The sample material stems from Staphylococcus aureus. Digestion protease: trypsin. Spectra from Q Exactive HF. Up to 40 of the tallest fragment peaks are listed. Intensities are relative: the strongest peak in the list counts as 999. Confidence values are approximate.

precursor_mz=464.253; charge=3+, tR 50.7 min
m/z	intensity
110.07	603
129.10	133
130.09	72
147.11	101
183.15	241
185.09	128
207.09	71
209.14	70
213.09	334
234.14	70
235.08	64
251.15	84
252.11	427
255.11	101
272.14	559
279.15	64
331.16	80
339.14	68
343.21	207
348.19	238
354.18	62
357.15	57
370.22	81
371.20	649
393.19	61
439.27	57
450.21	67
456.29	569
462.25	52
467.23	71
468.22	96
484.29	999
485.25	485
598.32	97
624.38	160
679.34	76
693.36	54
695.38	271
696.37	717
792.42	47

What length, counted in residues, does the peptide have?
Peptide length = 12 residues.

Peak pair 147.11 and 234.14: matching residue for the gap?
Gap: 87.03 | Match: serine (S) | Residue mass: 87.03

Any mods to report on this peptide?
No, none.

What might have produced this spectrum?
1. RDVLPDPIHNSK: high

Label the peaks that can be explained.
484.29 = b(4) | 696.37 = b(6) | 371.20 = b(3) | 110.07 = immonium H | 456.29 = a(4) | 272.14 = b(2) | 485.25 = y(4) | 252.11 = internal-HN | 213.09 = internal-PD | 695.38 = y(6) | 348.19 = y(3) | 343.21 = a(3) | 129.10 = y(1)-H2O | 185.09 = internal-PD-CO | 255.11 = b(2)-NH3 | 147.11 = y(1) | 468.22 = y(4)-NH3 | 251.15 = internal-IH | 331.16 = y(3)-NH3 | 679.34 = b(6)-NH3 | 130.09 = y(1)-NH3 | 234.14 = y(2) | 339.14 = internal-HNS | 354.18 = b(3)-NH3 | 462.25 = internal-PIHN